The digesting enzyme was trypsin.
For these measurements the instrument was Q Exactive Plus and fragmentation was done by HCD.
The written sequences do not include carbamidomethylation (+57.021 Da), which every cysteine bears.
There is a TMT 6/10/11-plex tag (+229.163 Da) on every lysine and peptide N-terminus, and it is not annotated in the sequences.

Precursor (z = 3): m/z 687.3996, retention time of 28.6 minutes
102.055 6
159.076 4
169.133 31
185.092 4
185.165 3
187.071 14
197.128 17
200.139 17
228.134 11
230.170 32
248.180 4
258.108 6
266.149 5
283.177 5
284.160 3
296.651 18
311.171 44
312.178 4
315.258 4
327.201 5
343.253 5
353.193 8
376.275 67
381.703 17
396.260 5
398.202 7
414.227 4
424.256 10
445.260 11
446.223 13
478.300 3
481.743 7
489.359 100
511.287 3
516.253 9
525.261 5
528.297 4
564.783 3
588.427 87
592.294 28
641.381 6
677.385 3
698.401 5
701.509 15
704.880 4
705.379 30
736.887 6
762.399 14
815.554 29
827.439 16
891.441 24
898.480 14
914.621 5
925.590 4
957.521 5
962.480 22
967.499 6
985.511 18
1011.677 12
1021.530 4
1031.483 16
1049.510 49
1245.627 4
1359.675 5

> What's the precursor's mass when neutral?
2059.177 Da, found by subtracting 1.00728 from the m/z and multiplying the difference by 3.

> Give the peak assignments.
[(489.359, "y2"), (588.427, "y3"), (376.275, "y1"), (1049.510, "b8"), (311.171, "int. PVN"), (230.170, "tag ion"), (169.133, "int. PV-CO"), (705.379, "b4"), (815.554, "y5"), (592.294, "b3"), (891.441, "b6"), (962.480, "b7"), (985.511, "b8-CH4SO"), (197.128, "int. PV"), (200.139, "int. NI-CO"), (827.439, "b6-CH4SO"), (701.509, "y4"), (762.399, "b5"), (898.480, "b7-CH4SO"), (187.071, "int. GE"), (1011.677, "y7"), (228.134, "int. NI"), (445.260, "b2"), (424.256, "int. PVNI"), (398.202, "int. SPVN"), (102.055, "imm(E)"), (641.381, "y10-NH3²⁺"), (258.108, "int. GEA"), (914.621, "y6"), (698.401, "b5-CH4SO"), (327.201, "int. VNI"), (266.149, "int. SPV-H2O"), (1359.675, "b11"), (185.092, "int. SP"), (1245.627, "b10"), (159.076, "int. AS"), (528.297, "b3-CH4SO"), (284.160, "int. SPV"), (677.385, "a4")]

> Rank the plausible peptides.
SQM[Oxidation]LGEASPVNIVLK (confidence 0.99)